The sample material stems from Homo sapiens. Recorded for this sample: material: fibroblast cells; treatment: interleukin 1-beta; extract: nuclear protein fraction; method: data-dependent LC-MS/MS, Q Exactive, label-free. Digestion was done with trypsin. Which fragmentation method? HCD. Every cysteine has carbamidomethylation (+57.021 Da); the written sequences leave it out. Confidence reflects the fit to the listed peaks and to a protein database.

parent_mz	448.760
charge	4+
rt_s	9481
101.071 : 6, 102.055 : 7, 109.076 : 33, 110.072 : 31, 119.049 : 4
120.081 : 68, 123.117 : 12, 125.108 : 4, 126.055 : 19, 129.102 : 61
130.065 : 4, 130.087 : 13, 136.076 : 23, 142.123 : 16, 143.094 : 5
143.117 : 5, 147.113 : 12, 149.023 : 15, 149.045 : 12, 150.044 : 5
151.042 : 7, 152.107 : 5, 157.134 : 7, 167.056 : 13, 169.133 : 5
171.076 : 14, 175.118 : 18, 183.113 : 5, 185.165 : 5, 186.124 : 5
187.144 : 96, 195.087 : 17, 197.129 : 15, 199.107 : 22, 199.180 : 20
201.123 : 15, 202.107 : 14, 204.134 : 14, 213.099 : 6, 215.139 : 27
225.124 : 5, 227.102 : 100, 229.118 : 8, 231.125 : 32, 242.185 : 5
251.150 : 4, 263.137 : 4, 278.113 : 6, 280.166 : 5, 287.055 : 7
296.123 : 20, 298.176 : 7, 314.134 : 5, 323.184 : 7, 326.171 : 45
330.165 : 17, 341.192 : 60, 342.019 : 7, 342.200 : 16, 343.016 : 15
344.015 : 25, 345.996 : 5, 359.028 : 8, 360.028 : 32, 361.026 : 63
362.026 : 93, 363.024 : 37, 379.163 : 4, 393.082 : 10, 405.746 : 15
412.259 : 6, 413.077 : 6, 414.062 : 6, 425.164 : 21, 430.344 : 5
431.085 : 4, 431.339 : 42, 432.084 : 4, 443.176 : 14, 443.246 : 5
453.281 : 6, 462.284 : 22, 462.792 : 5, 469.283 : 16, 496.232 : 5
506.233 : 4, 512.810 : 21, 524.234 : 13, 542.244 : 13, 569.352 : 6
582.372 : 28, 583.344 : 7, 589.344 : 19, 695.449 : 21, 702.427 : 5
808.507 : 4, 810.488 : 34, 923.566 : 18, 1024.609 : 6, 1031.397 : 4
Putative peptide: ESPEVLLTLDILKHGK
Certainty: secure, 99%
Chemical formula: C81H138N20O25
Monoisotopic mass: 1791.0142 Da
From protein: Cytoplasmic dynein 1 heavy chain 1 (DYNC1H1, Q14204)
Protein positions: 293-308
Organism: Homo sapiens
Fragment annotation:
102.055 a1
110.072 imm(H)
129.102 y1-H2O
130.087 y1-NH3
147.113 y1
186.124 y2-H2O
204.134 y2
296.123 b3-H2O
314.134 b3
323.184 y3-H2O
326.171 internal PEV
330.165 internal TLD
341.192 y3
342.200 internal EVL
405.746 y7++
425.164 b4-H2O
443.176 b4
443.246 internal LTLD
453.281 y8-H2O++
462.284 y8++
469.283 y4
512.810 y9++
524.234 b5-H2O
542.244 b5
569.352 y10++
582.372 y5
695.449 y6
810.488 y7
923.566 y8
1024.609 y9